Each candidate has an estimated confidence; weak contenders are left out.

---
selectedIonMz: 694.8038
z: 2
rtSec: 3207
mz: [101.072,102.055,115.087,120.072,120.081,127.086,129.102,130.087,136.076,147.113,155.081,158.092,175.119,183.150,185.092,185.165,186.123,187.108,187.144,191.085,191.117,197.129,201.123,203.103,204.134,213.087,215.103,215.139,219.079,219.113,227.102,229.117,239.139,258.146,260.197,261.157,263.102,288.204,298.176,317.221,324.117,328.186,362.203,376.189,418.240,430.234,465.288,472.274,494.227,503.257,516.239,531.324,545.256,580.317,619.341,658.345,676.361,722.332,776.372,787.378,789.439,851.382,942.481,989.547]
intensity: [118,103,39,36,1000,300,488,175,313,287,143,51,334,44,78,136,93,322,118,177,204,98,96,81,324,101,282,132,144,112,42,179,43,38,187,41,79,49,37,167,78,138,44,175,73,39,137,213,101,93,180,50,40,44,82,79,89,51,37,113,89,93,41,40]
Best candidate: M[Oxidation]ATDGYDFPDIK, probable, 90%
PTMs: oxidation on M1 | Formula: C61H89N13O22S | Explained intensity: 36% | Source protein: Uncharacterized protein (PHATRDRAFT_49964, B7GCG4) | Residues: 266-277 | Stretches of unproven order: M1-A2, T3-D7, P9-D10
Fragment assignments: 120.081 -> imm. F; 129.102 -> y1-18; 130.087 -> y1-17; 136.076 -> imm. Y; 147.113 -> y1; 155.081 -> b2-64; 191.085 -> a2; 219.079 -> b2; 260.197 -> y2; 472.274 -> y4; 619.341 -> y5

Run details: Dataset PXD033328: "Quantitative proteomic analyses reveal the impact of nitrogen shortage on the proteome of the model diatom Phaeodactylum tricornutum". The specimen is from Phaeodactylum tricornutum. Conditions of this sample: strain: Pt1 CCMP2561; material: cells; time: 7 days. The peptides result from digestion with trypsin. Peptides were fragmented with HCD and the spectra were recorded on Q Exactive HF.